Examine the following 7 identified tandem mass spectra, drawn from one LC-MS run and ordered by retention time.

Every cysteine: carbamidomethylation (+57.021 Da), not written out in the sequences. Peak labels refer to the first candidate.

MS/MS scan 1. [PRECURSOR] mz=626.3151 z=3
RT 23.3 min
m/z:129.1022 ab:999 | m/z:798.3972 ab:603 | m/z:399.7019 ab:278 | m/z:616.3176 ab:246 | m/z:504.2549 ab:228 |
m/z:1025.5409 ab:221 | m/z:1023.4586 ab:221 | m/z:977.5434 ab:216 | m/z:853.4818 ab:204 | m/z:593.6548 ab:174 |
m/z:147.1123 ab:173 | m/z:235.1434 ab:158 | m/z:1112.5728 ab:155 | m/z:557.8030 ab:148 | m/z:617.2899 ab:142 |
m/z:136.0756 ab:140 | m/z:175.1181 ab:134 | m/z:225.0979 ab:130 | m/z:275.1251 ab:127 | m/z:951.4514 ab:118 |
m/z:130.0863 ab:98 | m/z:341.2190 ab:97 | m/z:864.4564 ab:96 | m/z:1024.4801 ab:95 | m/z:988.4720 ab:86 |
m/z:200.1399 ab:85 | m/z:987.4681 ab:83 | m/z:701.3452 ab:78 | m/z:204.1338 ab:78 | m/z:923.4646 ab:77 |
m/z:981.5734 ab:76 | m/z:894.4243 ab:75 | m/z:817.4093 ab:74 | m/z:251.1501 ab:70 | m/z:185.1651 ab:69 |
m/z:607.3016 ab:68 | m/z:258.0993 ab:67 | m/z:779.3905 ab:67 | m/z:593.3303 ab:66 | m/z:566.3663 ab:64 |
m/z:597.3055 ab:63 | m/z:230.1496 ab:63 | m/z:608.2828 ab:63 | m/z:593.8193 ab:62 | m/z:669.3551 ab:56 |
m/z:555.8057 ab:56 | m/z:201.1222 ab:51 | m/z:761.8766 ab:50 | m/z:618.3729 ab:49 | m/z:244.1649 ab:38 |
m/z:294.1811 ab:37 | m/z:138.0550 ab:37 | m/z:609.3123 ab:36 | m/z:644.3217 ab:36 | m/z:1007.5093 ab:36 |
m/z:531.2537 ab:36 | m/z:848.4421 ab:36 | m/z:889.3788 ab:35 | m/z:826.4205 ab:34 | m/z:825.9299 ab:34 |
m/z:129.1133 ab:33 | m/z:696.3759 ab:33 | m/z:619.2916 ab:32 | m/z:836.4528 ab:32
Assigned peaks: 147.1123 -> y1 | 204.1338 -> y2 | 644.3217 -> y6 | 701.3452 -> y7 | 798.3972 -> y8 | 399.7019 -> y8^2+ | 555.8057 -> y11^2+ | 129.1022 -> b2^2+ | 951.4514 -> b8 | 130.0863 -> y1-NH3 | 825.9299 -> y16-H3PO4^2+ | 669.3551 -> b6-H3PO4 | 853.4818 -> b8-H3PO4 | 981.5734 -> b9-H3PO4 | 593.6548 -> prec-H3PO4^3+ | 200.1399 -> int AK
Match: KKES(ph)VDIAKPGPDEVGK (probable)

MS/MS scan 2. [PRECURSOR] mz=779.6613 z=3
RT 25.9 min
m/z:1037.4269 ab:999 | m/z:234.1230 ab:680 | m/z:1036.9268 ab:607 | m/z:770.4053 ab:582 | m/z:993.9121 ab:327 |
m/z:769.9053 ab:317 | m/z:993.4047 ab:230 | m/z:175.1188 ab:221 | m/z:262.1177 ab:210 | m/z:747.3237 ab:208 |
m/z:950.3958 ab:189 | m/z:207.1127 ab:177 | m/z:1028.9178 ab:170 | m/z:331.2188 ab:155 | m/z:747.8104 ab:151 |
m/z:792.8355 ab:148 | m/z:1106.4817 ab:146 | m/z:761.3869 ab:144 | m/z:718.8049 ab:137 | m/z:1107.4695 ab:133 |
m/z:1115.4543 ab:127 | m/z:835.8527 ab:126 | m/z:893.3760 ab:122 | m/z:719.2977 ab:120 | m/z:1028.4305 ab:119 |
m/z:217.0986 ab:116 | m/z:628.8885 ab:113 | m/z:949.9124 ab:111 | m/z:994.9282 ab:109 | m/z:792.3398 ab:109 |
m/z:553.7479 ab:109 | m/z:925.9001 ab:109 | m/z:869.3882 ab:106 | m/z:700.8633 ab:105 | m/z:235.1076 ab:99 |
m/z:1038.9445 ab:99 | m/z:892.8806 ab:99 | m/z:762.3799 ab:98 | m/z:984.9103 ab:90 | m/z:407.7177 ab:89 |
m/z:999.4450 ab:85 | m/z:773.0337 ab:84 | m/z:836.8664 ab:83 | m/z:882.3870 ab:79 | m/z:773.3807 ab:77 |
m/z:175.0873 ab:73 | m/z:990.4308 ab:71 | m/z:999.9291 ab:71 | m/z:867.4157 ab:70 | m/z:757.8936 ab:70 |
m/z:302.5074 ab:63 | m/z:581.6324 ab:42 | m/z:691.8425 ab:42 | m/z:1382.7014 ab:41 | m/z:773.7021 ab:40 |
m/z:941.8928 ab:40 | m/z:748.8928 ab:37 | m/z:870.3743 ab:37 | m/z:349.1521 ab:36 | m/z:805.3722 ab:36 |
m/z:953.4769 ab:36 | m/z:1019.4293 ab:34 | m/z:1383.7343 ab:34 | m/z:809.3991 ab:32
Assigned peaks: 175.1188 -> y1 | 331.2188 -> y2 | 1106.4817 -> y10 | 553.7479 -> y10^2+ | 718.8049 -> y13^2+ | 792.3398 -> y14^2+ | 835.8527 -> y15^2+ | 892.8806 -> y16^2+ | 949.9124 -> y17^2+ | 993.4047 -> y18^2+ | 1036.9268 -> y19^2+ | 262.1177 -> b2 | 349.1521 -> b3 | 984.9103 -> y18-NH3^2+ | 1028.4305 -> y19-NH3^2+ | 234.1230 -> a2 | 792.8355 -> y14^2+ 13C | 893.3760 -> y16^2+ 13C | 993.9121 -> y18^2+ 13C | 1037.4269 -> y19^2+ 13C
Match: NFSSNNSFSQDGNSESGEDRR isolated at M+3 (probable) / NFSSNN(deam)SFSQDGNSESGEDRR isolated at M+2 (unlikely) / NFSSN(deam)NSFSQDGNSESGEDRR isolated at M+2 (unlikely)

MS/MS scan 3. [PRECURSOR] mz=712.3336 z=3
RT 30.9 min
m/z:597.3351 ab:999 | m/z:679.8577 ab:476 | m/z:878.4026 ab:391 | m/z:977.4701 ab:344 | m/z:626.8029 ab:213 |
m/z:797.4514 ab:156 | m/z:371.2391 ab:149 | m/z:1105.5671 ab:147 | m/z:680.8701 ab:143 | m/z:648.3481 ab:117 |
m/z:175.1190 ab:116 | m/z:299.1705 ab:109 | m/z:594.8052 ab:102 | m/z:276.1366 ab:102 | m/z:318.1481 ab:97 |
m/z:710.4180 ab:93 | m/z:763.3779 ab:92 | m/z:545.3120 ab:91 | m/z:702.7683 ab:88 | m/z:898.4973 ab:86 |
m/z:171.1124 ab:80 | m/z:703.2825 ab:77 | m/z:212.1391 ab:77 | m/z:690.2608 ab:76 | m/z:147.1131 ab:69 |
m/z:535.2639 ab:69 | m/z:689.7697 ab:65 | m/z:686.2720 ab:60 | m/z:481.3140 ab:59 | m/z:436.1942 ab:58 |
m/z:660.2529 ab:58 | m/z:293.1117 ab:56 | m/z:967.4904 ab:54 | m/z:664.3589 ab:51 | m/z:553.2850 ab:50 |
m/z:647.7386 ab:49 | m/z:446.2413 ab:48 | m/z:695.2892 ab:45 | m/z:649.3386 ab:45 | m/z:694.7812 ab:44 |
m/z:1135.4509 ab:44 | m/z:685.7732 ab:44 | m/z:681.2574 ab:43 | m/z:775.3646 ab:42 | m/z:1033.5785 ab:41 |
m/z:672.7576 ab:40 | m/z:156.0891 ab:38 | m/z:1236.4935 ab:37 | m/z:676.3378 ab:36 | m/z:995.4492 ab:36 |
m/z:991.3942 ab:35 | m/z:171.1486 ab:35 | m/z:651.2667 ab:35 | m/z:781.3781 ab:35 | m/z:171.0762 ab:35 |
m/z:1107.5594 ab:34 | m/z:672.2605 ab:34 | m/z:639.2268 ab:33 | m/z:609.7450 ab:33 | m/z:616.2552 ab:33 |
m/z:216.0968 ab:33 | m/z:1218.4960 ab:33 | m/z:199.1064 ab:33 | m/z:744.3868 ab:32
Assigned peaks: 175.1190 -> y1 | 371.2391 -> y3 | 597.3351 -> y5 | 299.1705 -> y5^2+ | 710.4180 -> y6 | 797.4514 -> y7 | 898.4973 -> y8 | 216.0968 -> b3 | 991.3942 -> b11 | 1135.4509 -> b13 | 1236.4935 -> b14 | 609.7450 -> b14-H2O^2+
Match: GASSGEDKGSDSGTTSLPEPVR isolated at M+1 (probable)

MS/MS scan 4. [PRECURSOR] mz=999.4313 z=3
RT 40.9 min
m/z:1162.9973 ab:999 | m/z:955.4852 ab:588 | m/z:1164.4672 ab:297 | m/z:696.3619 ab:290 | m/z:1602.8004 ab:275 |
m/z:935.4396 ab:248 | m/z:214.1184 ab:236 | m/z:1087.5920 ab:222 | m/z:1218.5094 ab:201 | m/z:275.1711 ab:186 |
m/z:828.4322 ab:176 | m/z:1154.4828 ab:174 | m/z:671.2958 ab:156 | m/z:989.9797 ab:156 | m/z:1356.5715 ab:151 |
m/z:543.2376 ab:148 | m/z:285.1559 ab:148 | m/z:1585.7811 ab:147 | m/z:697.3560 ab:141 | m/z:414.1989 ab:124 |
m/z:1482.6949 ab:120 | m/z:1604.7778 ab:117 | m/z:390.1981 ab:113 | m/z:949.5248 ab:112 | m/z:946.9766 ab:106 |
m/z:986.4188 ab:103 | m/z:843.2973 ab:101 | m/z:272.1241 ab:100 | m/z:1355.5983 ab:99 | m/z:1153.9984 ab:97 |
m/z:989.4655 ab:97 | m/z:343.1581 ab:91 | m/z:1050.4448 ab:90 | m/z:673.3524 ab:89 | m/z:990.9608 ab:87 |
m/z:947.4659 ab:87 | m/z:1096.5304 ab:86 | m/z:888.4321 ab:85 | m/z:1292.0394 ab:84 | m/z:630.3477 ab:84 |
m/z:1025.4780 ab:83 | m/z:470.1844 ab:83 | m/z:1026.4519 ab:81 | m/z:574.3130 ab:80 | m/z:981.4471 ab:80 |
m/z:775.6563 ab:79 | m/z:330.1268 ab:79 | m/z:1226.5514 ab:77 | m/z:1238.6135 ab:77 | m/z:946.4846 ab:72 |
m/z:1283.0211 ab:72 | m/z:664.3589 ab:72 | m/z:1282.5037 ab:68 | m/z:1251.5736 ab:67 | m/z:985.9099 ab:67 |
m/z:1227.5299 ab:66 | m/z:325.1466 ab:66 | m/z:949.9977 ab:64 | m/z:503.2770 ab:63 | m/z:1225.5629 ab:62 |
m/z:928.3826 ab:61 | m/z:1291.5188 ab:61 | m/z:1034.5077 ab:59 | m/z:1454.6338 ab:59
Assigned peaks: 275.1711 -> y3 | 390.1981 -> y4 | 503.2770 -> y5 | 574.3130 -> y6 | 888.4321 -> y9 | 1096.5304 -> y11 | 1225.5629 -> y12 | 1482.6949 -> y15 | 928.3826 -> y18^2+ | 985.9099 -> y19^2+ | 1050.4448 -> y20^2+ | 1162.9973 -> y22^2+ | 1291.5188 -> y24^2+ | 214.1184 -> b3 | 285.1559 -> b4 | 414.1989 -> b5 | 543.2376 -> b6 | 671.2958 -> b7 | 1153.9984 -> y22-H2O^2+ | 1154.4828 -> y22-NH3^2+ | 1218.5094 -> y23-NH3^2+ | 1283.0211 -> y24-NH3^2+ | 272.1241 -> int AAE | 330.1268 -> int AEE | 343.1581 -> int AAAE | 470.1844 -> int PQED | 986.4188 -> y19^2+ 13C
Match: AAAAEEQPQEDEEDGAEEAHNAEALDAGK isolated at M+1 (confident)

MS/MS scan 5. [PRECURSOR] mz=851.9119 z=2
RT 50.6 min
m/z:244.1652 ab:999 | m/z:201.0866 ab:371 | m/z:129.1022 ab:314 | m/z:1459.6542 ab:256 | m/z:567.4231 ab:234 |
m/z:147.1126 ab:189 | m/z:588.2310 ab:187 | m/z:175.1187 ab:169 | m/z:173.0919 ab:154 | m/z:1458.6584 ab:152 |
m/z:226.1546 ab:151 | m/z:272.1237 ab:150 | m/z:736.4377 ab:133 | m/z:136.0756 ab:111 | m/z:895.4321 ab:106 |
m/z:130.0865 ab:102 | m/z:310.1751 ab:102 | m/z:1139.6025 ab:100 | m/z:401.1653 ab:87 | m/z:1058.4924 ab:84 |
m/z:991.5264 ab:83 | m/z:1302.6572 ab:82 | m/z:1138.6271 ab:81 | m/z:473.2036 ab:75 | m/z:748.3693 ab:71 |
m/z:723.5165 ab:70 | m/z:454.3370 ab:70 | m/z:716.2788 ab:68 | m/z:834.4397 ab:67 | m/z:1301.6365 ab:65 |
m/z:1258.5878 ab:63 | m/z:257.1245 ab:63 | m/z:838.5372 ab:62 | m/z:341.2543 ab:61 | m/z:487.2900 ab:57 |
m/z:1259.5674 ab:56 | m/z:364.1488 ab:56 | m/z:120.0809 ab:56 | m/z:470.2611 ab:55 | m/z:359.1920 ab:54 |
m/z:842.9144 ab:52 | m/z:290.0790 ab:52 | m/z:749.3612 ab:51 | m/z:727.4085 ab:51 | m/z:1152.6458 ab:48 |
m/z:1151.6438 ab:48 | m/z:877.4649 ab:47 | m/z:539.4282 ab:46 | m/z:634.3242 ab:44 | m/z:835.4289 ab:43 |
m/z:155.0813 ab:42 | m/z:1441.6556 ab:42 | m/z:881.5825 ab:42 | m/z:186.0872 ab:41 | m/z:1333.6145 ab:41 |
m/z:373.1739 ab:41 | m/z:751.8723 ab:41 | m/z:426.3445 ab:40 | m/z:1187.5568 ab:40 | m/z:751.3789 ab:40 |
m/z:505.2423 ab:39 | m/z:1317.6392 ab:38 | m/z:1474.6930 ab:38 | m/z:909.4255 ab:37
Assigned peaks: 147.1126 -> y1 | 244.1652 -> y2 | 359.1920 -> y3 | 487.2900 -> y4 | 877.4649 -> y7 | 991.5264 -> y8 | 1301.6365 -> y10 | 751.3789 -> y12^2+ | 201.0866 -> b2 | 272.1237 -> b3 | 401.1653 -> b4 | 1458.6584 -> b12 | 129.1022 -> y1-H2O | 130.0865 -> y1-NH3 | 226.1546 -> y2-H2O | 470.2611 -> y4-NH3 | 1441.6556 -> b12-NH3 | 173.0919 -> a2 | 373.1739 -> a4 | 364.1488 -> int AEY | 505.2423 -> int NNYL | 120.0809 -> imm. F | 136.0756 -> imm. Y | 1459.6542 -> b12 13C
Match: AEAEYFNNYLKDPK isolated at M+1 (confident)

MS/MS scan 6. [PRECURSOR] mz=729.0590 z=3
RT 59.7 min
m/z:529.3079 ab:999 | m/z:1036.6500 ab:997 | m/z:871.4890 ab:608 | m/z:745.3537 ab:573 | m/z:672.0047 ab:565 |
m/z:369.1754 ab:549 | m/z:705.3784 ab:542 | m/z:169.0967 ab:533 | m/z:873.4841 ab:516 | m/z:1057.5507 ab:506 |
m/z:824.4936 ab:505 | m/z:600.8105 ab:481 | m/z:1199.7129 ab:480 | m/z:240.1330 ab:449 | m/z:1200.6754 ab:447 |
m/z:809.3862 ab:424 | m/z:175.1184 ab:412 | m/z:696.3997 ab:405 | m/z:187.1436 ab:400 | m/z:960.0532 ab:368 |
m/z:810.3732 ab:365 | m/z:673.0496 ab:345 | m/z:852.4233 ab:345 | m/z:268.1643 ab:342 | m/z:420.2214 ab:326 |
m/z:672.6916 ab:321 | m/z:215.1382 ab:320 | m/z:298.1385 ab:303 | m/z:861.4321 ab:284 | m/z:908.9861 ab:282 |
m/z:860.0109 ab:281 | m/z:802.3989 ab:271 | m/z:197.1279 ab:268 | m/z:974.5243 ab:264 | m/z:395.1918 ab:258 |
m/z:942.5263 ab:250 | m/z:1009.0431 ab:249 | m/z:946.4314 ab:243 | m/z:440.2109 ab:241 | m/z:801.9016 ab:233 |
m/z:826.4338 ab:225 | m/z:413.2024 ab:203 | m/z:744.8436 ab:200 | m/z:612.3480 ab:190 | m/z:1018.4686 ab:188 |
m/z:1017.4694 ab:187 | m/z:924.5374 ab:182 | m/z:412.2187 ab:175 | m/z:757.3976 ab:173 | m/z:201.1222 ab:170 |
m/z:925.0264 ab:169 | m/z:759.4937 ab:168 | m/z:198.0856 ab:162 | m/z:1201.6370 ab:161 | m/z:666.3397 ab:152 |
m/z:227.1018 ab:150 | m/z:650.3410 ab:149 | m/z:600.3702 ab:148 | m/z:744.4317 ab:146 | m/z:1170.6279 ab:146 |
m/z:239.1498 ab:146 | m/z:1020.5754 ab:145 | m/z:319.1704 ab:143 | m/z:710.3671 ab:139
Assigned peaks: 175.1184 -> y1 | 319.1704 -> y3 | 529.3079 -> y5 | 809.3862 -> y7 | 873.4841 -> y15^2+ | 908.9861 -> y16^2+ | 1009.0431 -> y18^2+ | 1057.5507 -> y19^2+ | 705.3784 -> y19^3+ | 169.0967 -> b2 | 240.1330 -> b3 | 369.1754 -> b4 | 440.2109 -> b5 | 650.3410 -> b7 | 1020.5754 -> b10 | 612.3480 -> y6-H3PO4 | 826.4338 -> y8-H3PO4 | 824.4936 -> y15-H3PO4^2+ | 860.0109 -> y16-H3PO4^2+ | 924.5374 -> y17-H3PO4^2+ | 960.0532 -> y18-H3PO4^2+ | 412.2187 -> a5 | 696.3997 -> prec-H3PO4^3+ | 268.1643 -> int PIG | 298.1385 -> int PAE
Match: APAEAPIKIEIKDVT(ph)PIGSR (confident)

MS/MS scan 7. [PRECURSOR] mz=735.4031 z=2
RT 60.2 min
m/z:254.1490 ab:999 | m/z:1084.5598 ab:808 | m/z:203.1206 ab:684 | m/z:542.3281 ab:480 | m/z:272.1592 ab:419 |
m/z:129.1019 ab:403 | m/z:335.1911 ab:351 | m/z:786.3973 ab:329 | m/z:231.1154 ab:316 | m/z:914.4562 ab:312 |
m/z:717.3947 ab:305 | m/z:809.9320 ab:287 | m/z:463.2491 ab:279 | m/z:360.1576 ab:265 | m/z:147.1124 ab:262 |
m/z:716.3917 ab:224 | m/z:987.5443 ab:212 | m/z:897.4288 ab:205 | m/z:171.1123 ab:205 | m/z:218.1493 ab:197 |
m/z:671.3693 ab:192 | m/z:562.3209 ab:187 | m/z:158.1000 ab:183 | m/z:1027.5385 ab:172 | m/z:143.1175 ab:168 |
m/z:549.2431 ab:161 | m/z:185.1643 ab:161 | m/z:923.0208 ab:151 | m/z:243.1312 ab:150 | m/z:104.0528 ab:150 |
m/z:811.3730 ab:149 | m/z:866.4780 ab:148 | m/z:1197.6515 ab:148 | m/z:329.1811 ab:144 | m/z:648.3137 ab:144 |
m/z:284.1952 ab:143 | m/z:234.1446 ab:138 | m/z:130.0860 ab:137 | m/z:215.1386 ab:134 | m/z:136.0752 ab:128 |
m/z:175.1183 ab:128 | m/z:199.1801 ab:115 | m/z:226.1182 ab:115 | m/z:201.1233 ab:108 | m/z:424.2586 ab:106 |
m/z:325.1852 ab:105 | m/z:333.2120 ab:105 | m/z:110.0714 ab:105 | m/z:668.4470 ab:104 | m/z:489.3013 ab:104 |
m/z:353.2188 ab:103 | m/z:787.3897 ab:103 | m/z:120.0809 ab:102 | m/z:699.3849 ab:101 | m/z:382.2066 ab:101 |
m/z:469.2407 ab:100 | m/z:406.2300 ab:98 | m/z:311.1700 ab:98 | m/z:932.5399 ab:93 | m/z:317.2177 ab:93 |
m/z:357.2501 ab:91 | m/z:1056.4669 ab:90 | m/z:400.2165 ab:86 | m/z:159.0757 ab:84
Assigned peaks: 147.1124 -> y1 | 218.1493 -> y2 | 317.2177 -> y3 | 542.3281 -> y5 | 671.3693 -> y6 | 786.3973 -> y7 | 914.4562 -> y8 | 1027.5385 -> y9 | 1084.5598 -> y10 | 1197.6515 -> y11 | 699.3849 -> y13^2+ | 159.0757 -> b2 | 272.1592 -> b3 | 129.1019 -> y1-H2O | 130.0860 -> y1-NH3 | 201.1233 -> y2-NH3 | 897.4288 -> y8-NH3 | 254.1490 -> b3-H2O | 424.2586 -> b5-H2O | 284.1952 -> int LLG | 325.1852 -> int PQV
Match: ASLLGLQDEPQVAK isolated at M+1 (confident)

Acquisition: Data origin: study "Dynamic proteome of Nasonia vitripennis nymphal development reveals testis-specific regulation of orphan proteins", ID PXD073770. The material is from Nasonia vitripennis. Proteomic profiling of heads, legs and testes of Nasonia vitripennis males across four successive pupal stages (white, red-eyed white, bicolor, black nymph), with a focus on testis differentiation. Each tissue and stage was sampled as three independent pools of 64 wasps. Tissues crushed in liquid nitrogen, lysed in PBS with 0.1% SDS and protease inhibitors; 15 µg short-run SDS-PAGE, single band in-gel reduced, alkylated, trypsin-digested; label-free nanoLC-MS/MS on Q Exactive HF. Peptides were generated by digestion with trypsin. Which instrument? Q Exactive HF.